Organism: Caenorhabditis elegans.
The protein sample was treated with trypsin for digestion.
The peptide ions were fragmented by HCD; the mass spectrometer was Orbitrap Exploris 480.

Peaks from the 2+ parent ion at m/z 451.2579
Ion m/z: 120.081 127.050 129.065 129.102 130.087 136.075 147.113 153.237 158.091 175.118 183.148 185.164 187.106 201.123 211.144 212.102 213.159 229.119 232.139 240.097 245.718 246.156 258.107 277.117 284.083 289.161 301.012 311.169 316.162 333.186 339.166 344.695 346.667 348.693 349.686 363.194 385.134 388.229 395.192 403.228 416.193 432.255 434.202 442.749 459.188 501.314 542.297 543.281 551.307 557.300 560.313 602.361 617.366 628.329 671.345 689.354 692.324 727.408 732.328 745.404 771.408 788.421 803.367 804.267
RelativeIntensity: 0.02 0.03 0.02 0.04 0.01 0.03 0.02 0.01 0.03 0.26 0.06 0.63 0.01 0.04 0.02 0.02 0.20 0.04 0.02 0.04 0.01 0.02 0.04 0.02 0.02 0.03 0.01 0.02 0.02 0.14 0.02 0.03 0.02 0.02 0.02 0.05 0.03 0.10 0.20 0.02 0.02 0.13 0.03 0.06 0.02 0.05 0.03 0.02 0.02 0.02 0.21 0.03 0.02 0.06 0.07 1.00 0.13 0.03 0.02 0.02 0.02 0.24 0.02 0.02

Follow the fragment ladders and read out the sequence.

Precursor record: m/z 451.2579 | charge 2+ | neutral mass 900.501 Da.

For the y series, read from the C-terminus and start from water plus a proton (19.018):
y1 175.118: +156.100 = R
y2 246.156: +71.038 = A
y3 333.186: +87.030 = S
y4 432.255: +99.069 = V
y5 560.313: +128.058 = Q
y6 689.354: +129.041 = E
y7 788.421: +99.067 = V
Difference between MH+ and the last y ion: 113.09 = L/I

Peptide matched to the spectrum: IVEQVSAR, computed mass 900.503 Da. Telling L from I takes more than these masses.

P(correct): 99%
Fragment ions:
  689.35 y6
  185.16 a2
  175.12 y1
  788.42 y7
  560.31 y5
  213.16 b2
  333.19 y3
  432.26 y4
  671.35 y6-H2O
  201.12 int. VE-CO
  240.10 int. EQ-H2O
  229.12 int. VE
  258.11 int. EQ
  158.09 y1-NH3
  542.30 y5-H2O
  316.16 y3-NH3
  246.16 y2
  543.28 y5-NH3
  187.11 int. VS